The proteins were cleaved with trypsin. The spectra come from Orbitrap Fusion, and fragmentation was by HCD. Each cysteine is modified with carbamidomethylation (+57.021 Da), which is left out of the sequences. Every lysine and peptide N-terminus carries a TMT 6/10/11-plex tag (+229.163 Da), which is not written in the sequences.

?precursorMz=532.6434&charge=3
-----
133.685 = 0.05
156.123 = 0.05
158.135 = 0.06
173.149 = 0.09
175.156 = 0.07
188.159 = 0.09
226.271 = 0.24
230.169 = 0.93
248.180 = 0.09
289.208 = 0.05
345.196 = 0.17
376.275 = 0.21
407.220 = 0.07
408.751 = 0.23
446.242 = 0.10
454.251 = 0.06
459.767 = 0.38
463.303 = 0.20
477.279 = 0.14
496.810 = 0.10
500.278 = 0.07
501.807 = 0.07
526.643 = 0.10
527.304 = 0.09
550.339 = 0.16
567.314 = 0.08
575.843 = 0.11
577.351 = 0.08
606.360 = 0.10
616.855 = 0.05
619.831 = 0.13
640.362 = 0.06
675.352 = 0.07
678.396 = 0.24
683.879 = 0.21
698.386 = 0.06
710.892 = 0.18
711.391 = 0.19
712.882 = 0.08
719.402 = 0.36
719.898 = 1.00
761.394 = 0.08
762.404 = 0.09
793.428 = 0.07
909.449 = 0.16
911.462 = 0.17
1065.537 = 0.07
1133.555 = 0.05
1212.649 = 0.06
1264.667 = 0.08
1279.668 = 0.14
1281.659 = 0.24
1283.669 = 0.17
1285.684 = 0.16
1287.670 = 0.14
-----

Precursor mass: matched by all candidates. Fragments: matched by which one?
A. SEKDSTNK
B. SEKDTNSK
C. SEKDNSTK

Answer: B, SEKDTNSK.

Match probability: 99%
Fragment matches: 376.275 = y(1) +K | 463.303 = y(2) +S | 577.351 = y(3) +N | 678.396 = y(4) +T | 793.428 = y(5) +D | 575.843 = y(6)^2 +K | 640.362 = y(7)^2 +E | 446.242 = b(2) +SE | 459.767 = b(4)^2 +KD | 567.314 = b(6)^2 +TN | 289.208 = a(1) | 526.643 = precursor-18^3 | 230.169 = tag ion